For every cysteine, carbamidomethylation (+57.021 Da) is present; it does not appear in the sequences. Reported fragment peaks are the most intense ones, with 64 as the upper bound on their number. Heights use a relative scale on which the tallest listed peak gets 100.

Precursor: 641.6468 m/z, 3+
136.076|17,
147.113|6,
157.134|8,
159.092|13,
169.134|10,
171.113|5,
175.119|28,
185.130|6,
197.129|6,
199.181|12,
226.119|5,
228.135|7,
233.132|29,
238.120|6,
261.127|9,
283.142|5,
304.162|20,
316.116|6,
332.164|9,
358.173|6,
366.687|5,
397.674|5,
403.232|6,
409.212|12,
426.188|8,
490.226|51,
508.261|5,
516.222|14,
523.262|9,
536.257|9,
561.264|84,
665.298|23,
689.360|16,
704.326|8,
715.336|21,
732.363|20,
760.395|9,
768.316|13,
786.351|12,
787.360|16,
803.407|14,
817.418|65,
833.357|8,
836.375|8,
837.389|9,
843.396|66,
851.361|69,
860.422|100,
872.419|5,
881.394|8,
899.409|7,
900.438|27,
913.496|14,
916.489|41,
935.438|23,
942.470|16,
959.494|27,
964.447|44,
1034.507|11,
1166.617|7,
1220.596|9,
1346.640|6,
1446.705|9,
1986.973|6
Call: M[Oxidation]IAGFEEGLVGAK[Carbamyl]AGEER
Chance of being right: 90%
PTMs: oxidation on M1 and carbamylation on K13; Precursor mass error: -0.9 ppm; Bonds covered: 13 of 17; Neutral mass: 1921.919 Da; Order not shown by the fragments: M1-I2, G4-F5, E7-G8, G15-E16
Peak annotations: internal-IA-CO = 157.134; internal-GL = 171.113; y1 = 175.119; internal-IA = 185.130; b2-CH4SO = 197.129; internal-VGA = 228.135; a2 = 233.132; b2 = 261.127; y2 = 304.162; internal-EEG = 316.116; b3 = 332.164; y6-NH3++ = 358.173; y6++ = 366.687; y4 = 490.226; a5 = 508.261; b5 = 536.257; y5 = 561.264; b6 = 665.298; y6-NH3 = 715.336; y6 = 732.363; b8-CH4SO = 787.360; y7 = 803.407; b8-H2O = 833.357; y8-NH3 = 843.396; b8 = 851.361; y8 = 860.422; y9-NH3 = 942.470; y9 = 959.494; b9 = 964.447

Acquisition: Sample: Pseudomonas aeruginosa BWHPSA046. Conditions of this sample: strain: PAO1; material: total cell lysate; extract: streptavidin enrichment of desthiobiotin-clicked proteins. Proteins were proteolysed with trypsin. The mass spectrometer used for acquisition was Q Exactive Plus. Fragments with a clear isotope pattern were recalculated as singly charged ions.